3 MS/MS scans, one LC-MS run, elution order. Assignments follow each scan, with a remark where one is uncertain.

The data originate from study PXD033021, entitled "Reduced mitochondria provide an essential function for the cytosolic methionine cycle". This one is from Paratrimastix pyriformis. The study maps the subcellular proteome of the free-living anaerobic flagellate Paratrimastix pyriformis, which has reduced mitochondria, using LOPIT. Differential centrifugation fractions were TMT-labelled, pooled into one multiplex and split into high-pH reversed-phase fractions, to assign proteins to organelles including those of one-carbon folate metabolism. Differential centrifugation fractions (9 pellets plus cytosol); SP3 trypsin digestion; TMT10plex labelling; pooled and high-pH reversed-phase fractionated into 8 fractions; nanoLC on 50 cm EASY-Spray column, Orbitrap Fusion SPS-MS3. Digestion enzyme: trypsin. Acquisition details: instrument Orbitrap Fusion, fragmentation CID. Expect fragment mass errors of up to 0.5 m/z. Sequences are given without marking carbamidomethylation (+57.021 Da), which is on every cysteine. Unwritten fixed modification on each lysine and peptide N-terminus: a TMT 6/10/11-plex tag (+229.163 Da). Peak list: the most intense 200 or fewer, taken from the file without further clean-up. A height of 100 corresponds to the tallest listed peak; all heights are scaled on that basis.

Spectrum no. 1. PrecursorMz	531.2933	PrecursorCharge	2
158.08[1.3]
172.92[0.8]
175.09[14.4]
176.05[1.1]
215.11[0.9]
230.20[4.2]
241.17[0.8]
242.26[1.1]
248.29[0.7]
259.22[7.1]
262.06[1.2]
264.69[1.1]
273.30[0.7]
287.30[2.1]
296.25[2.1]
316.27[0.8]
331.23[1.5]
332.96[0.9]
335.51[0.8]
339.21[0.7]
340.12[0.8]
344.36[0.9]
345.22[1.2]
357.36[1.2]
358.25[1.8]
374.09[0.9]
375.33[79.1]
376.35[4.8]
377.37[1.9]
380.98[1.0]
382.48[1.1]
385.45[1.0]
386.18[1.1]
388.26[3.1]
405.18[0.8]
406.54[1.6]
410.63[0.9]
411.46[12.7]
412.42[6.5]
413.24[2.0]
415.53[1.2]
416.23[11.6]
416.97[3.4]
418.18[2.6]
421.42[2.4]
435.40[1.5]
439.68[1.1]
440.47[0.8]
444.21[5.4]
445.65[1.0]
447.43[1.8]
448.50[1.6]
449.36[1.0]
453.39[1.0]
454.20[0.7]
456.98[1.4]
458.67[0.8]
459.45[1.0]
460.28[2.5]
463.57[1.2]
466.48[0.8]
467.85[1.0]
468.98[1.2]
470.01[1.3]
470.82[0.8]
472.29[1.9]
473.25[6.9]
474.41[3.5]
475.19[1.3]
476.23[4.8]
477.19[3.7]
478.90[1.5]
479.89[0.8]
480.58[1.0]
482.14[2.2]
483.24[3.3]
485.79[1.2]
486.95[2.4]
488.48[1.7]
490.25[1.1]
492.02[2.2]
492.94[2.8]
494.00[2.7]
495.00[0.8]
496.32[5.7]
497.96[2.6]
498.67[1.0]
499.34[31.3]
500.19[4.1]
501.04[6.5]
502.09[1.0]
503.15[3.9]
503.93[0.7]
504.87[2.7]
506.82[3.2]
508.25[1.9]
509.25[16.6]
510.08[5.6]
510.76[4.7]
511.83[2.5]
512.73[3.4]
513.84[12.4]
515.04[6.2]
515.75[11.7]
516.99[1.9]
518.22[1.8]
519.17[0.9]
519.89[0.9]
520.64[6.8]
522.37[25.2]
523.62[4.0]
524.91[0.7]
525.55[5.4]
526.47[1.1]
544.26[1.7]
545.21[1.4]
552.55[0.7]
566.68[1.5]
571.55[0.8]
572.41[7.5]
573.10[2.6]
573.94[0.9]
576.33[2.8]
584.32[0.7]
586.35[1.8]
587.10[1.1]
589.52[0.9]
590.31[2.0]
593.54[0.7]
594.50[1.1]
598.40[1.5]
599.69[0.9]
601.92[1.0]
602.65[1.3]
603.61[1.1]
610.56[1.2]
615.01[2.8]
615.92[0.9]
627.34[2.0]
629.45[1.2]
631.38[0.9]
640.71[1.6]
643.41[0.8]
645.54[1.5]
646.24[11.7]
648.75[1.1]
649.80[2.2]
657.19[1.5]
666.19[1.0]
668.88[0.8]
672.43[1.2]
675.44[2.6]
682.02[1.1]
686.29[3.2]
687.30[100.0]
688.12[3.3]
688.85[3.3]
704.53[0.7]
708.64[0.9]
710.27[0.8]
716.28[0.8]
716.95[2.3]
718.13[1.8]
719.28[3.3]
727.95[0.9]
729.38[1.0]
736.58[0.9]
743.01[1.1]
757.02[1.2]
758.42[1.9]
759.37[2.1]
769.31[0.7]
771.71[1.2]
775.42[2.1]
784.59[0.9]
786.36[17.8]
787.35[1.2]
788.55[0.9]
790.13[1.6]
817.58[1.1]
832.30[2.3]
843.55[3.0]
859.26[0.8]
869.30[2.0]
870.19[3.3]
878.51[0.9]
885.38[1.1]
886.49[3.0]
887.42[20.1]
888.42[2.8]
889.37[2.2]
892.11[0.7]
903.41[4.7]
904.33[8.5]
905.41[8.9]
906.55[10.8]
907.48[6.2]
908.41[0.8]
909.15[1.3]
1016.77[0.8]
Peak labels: y1 (175.09); a1 (259.22); b1 (287.30); y3 (375.33); y3 isotope (376.35); b2 (416.23); precursor-18^2 (522.37); y6 (646.24); b5 (687.30); b5 isotope (688.12); y7 (775.42); b6 (786.36); b6 isotope (787.35); b7 (887.42); b7 isotope (888.42)
Peptide candidates: {"GEGVDVTR": "probable"}
Calculated monoisotopic mass: 1060.5716 Da
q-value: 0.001
Source protein: Methylated-DNA--protein-cysteine methyltransferase (PAPYR_3232, A0ABQ8UTA9)

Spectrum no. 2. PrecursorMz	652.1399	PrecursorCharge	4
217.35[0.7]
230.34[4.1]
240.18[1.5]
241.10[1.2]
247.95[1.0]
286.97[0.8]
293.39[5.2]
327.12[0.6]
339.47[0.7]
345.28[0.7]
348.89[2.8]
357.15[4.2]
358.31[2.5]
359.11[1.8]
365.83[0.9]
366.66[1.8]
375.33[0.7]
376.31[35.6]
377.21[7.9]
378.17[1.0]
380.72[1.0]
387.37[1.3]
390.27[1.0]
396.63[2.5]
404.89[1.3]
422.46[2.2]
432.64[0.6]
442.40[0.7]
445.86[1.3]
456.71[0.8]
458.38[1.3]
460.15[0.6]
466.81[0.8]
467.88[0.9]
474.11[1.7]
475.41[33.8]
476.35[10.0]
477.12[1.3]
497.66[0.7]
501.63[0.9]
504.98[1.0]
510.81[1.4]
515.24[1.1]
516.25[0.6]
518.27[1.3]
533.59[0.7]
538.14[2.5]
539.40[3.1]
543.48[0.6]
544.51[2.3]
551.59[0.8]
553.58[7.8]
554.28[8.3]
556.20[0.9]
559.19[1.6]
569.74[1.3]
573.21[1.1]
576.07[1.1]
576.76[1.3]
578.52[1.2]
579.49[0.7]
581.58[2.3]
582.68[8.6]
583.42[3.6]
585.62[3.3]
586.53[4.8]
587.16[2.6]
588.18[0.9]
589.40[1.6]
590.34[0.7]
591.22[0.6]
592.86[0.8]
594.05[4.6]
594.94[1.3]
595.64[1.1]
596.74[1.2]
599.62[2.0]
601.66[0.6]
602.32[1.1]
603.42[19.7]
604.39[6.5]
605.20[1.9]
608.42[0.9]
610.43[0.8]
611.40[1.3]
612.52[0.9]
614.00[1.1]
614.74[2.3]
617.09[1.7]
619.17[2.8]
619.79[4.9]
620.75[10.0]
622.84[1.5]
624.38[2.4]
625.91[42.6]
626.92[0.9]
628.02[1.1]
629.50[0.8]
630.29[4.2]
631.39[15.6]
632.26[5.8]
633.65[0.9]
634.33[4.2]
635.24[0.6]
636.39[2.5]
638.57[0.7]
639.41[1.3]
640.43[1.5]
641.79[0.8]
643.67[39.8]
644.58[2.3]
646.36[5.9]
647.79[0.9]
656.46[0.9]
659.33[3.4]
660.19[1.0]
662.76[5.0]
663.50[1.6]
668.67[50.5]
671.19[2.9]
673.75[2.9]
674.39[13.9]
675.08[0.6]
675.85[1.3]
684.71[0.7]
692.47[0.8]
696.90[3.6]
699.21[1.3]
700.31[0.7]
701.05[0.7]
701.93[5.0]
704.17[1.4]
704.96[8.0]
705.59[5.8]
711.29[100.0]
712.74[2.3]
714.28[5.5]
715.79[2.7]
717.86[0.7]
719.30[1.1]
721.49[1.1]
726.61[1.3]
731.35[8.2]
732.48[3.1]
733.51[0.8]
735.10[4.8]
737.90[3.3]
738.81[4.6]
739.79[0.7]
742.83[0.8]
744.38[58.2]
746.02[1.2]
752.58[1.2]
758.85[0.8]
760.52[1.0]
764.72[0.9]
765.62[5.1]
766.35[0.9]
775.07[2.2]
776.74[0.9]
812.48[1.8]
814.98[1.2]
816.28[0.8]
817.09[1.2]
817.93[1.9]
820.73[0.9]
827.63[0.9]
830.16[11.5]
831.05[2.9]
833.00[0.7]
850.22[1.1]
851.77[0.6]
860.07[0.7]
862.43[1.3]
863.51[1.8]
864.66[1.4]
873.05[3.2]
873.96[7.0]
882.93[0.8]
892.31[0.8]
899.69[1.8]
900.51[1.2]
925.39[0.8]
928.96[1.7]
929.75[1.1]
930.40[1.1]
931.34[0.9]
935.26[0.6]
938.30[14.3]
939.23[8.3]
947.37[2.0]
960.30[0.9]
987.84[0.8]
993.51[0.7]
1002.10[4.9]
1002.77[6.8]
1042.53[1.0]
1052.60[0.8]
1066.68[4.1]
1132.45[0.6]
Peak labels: y1 (376.31); y1 isotope (377.21); y2 (475.41); y2 isotope (476.35); b9^3 (582.68); y3 (603.42); y3 isotope (604.39); b10^3 (625.91); b11^3 (668.67); b12^3 (711.29); y4 (731.35); y4 isotope (732.48); b13^3 (744.38); y11^2 (775.07); b8^2 (830.16); b10^2 (938.30)
Peptide candidates: {"KKLESQQESEQQVK": "probable"}
Calculated monoisotopic mass: 2604.5258 Da
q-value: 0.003
Source protein: RNA helicase (PAPYR_7785, A0ABQ8UFG0)

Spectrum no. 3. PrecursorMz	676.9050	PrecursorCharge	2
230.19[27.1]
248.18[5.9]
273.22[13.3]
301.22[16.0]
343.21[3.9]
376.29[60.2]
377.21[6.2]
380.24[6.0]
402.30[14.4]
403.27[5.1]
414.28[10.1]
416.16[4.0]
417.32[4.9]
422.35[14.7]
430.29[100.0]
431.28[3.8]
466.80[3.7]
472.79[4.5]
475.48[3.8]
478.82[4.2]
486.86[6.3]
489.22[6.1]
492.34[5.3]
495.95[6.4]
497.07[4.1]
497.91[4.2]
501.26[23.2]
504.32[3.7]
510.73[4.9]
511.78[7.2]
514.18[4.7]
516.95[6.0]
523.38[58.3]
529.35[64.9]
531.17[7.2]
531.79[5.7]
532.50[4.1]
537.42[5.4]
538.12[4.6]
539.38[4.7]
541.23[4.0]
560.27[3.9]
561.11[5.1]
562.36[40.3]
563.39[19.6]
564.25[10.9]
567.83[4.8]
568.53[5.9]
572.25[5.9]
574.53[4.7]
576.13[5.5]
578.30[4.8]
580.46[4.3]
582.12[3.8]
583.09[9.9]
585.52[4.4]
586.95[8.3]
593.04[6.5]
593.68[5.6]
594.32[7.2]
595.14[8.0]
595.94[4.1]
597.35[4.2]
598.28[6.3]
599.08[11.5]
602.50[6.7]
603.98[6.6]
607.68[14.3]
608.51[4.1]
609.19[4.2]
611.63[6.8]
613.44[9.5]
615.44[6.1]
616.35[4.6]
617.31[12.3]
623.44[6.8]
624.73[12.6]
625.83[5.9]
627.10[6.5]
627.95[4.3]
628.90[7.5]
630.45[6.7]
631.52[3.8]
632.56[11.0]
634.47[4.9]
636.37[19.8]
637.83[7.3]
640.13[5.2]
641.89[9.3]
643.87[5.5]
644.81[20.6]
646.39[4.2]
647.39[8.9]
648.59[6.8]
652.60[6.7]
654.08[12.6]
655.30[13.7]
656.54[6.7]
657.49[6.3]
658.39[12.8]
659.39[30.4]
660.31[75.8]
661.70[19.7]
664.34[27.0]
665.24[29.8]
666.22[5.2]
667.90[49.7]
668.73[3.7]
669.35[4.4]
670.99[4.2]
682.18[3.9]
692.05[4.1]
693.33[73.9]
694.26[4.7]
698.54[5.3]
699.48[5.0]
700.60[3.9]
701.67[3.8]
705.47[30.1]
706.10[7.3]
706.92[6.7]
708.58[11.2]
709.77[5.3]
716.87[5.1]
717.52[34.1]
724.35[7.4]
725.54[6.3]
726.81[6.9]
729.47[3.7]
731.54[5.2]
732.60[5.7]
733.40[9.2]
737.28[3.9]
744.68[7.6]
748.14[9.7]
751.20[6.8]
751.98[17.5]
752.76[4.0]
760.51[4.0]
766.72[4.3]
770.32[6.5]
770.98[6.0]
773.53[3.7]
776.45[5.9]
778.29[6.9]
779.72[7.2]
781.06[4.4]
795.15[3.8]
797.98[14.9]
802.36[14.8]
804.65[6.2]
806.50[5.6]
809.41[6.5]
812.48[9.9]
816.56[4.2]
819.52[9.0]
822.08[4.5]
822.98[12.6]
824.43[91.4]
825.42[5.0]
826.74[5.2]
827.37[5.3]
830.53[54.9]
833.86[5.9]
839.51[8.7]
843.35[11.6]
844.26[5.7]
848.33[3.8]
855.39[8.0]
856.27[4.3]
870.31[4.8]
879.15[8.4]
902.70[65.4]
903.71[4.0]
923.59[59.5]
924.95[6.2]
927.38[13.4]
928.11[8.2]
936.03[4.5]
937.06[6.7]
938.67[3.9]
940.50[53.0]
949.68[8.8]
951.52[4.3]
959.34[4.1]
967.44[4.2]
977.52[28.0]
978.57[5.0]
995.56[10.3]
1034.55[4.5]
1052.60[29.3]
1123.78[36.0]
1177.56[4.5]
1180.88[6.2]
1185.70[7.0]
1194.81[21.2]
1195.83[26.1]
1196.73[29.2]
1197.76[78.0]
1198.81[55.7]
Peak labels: no assignments
Peptide candidates: unassigned